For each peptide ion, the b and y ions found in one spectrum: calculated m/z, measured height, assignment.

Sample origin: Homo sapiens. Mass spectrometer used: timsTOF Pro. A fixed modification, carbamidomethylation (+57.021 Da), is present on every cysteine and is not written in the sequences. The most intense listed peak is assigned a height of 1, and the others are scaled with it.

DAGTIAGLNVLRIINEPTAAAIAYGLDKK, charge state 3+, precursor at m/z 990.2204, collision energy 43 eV
	244.093, int 0.40 <b3>
	275.208, int 0.81 <y2>
	458.225, int 0.64 <b5>
	503.319, int 0.49 <y4>
	525.303, int 0.58 <y10^2+>
	529.262, int 0.70 <b6>
	659.872, int 0.76 <y13^2+>
	761.441, int 0.33 <b15^2+>
	781.415, int 0.78 <y15^2+>
	794.441, int 0.06 <y7>
	813.410, int 0.40 <b9>
	907.525, int 0.63 <y8>
	978.562, int 0.22 <y9>
	996.050, int 0.85 <b20^2+>
	1220.700, int 0.83 <y23^2+>
	1318.737, int 1.00 <y13>
	1407.832, int 0.38 <b14>

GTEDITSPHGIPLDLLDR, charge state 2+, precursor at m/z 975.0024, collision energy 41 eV
	403.146, int 0.71 <b4>
	403.230, int 1.00 <y3>
	516.230, int 0.51 <b5>
	516.314, int 0.80 <y4>
	617.278, int 0.18 <b6>
	631.341, int 0.35 <y5>
	704.310, int 0.71 <b7>
	841.478, int 0.77 <y7>
	954.562, int 0.70 <y8>
	1108.527, int 0.48 <b11>
	1245.695, int 0.43 <y11>
	1433.691, int 0.16 <b14>

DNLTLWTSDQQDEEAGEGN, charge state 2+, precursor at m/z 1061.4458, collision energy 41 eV
	447.183, int 0.50 <y5>
	557.293, int 1.00 <b5>
	576.226, int 0.13 <y6>
	705.269, int 0.46 <y7>
	743.372, int 0.32 <b6>
	844.420, int 0.36 <b7>
	948.354, int 0.19 <y9>
	1191.440, int 0.18 <y11>

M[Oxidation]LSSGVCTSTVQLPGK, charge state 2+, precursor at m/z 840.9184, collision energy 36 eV
	261.127, int 0.53 <b2>
	301.187, int 1.00 <y3>
	414.271, int 0.61 <y4>
	435.191, int 0.67 <b4>
	492.212, int 0.94 <b5>
	542.330, int 0.57 <y5>
	591.281, int 0.58 <b6>
	641.398, int 0.53 <y6>
	742.446, int 0.17 <y7>
	751.311, int 0.18 <b7>
	829.478, int 0.31 <y8>
	852.359, int 0.46 <b8>
	930.525, int 0.31 <y9>
	939.391, int 0.28 <b9>
	1090.556, int 0.19 <y10>
	1380.650, int 0.31 <b13>
	1420.710, int 0.44 <y14>

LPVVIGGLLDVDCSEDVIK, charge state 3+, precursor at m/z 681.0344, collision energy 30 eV
	260.197, int 0.84 <y2>
	310.213, int 0.51 <b3>
	409.281, int 0.57 <b4>
	425.702, int 0.38 <y7^2+>
	483.216, int 0.22 <y8^2+>
	522.365, int 0.70 <b5>
	532.750, int 0.99 <y9^2+>
	579.386, int 0.50 <b6>
	590.264, int 0.56 <y10^2+>
	603.335, int 0.46 <y5>
	636.408, int 0.67 <b7>
	690.367, int 0.86 <y6>
	749.492, int 0.95 <b8>
	760.369, int 0.23 <y14^2+>
	850.398, int 0.48 <y7>
	862.576, int 0.33 <b9>
	915.979, int 0.05 <y17^2+>
	965.424, int 1.00 <y8>
	977.603, int 0.51 <b10>
	1064.493, int 0.21 <y9>
	1179.520, int 0.12 <y10>
	1191.698, int 0.36 <b12>
	1292.604, int 0.19 <y11>

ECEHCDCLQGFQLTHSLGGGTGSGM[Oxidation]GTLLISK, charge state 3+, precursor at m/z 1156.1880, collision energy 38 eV
	556.182, int 0.60 <b4>
	573.397, int 0.95 <y5>
	674.445, int 0.79 <y6>
	844.935, int 1.00 <y18^2+>
	1237.646, int 0.54 <y13>
	1351.689, int 0.09 <y15>